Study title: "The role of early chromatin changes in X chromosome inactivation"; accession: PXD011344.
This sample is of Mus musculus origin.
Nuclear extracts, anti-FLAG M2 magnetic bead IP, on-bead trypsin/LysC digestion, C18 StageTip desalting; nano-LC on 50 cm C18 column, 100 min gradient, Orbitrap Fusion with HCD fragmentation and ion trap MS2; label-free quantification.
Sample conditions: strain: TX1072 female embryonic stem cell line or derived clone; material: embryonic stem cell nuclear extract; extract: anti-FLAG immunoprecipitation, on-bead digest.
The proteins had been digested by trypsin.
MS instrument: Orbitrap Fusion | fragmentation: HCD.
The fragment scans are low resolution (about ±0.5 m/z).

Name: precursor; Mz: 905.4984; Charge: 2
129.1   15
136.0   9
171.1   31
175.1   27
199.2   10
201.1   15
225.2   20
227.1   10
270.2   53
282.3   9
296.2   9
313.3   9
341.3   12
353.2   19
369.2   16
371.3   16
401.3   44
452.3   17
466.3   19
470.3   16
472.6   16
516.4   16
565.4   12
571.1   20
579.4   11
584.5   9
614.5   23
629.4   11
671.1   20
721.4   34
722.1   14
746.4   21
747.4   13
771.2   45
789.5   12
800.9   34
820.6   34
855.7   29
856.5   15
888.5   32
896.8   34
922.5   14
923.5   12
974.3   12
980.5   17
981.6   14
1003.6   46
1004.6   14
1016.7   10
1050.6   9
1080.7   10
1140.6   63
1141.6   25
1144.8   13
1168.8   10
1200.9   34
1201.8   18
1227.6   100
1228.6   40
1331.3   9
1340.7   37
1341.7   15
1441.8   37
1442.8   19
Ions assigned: b2 at 171.1, y1 at 175.1, b3 at 270.2, a4 at 341.3, b4 at 369.2, y3 at 401.3, b5-H2O at 452.3, b5 at 470.3, y4 at 516.4, b6-H2O at 565.4, y9²⁺ at 571.1, y10²⁺ at 614.5, y5 at 629.4, y11²⁺ at 671.1, y12²⁺ at 721.4, y13²⁺ at 771.2, b8-H2O at 789.5, y14²⁺ at 820.6, y7 at 888.5, p-H2O²⁺ at 896.8, b9 at 922.5, y8 at 1003.6, y8 isotope at 1004.6, b10 at 1050.6, y9 at 1140.6, y9 isotope at 1141.6, y10 at 1227.6, y10 isotope at 1228.6, y11 at 1340.7, y11 isotope at 1341.7, y12 at 1441.8, y12 isotope at 1442.8
Candidates: {"VAVVTLSHDQMIDLLR": 0.99}
Chemical formula: C79H136N22O24S; Calculated monoisotopic mass: 1808.9819 Da; Error: +0.2 ppm; Explained intensity: 66%; Backbone bonds with an ion: 13 of 15; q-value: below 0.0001; Protein match: Signal-induced proliferation-associated 1-like protein 3 (Sipa1l3, G3X9J0); Location: 1007-1022; Measured neutral mass: 1808.982 Da